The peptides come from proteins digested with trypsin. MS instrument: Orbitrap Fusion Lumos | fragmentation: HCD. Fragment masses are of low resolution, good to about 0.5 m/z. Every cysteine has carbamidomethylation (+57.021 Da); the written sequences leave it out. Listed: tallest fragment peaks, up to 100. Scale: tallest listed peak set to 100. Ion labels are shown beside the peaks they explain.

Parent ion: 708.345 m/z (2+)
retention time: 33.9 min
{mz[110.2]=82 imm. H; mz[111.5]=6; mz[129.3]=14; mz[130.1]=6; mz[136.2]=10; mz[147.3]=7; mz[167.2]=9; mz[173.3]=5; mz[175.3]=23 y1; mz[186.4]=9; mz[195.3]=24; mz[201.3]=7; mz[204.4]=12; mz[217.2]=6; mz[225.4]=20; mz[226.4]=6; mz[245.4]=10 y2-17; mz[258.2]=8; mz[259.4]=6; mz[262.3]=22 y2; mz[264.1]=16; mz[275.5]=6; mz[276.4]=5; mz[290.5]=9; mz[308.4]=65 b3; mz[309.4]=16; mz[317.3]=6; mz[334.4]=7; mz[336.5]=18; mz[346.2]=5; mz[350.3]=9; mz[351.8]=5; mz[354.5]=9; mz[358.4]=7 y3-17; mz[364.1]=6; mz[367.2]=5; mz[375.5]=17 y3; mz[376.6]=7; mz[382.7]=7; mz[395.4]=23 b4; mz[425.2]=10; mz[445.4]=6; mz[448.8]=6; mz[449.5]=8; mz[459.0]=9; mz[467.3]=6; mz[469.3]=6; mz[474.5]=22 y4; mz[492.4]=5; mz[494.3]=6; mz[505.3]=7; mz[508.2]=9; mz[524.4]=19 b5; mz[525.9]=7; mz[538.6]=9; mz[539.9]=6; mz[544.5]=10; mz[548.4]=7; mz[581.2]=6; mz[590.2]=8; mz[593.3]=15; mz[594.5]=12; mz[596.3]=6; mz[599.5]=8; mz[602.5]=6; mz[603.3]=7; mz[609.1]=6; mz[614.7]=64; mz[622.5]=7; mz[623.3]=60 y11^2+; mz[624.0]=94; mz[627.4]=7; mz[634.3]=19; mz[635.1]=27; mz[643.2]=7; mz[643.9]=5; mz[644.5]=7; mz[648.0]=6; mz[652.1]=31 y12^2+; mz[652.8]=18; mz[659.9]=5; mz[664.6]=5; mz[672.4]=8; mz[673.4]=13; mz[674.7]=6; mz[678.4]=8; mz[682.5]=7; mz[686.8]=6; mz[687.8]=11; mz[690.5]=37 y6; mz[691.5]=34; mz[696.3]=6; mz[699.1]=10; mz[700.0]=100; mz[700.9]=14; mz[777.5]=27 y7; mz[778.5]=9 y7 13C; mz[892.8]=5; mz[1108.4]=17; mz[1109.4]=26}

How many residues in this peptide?
13 residues.

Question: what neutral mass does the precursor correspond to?
From (m/z − 1.00728) × 2 we get 1414.675 Da.

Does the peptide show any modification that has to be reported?
None.

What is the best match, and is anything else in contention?
LGHSEDSSEVLSR - 0.99

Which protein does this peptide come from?
Leucine-rich repeat, immunoglobulin-like domain and transmembrane domain-containing protein 1 (Lrit1, Q8K099), residues 578 to 590.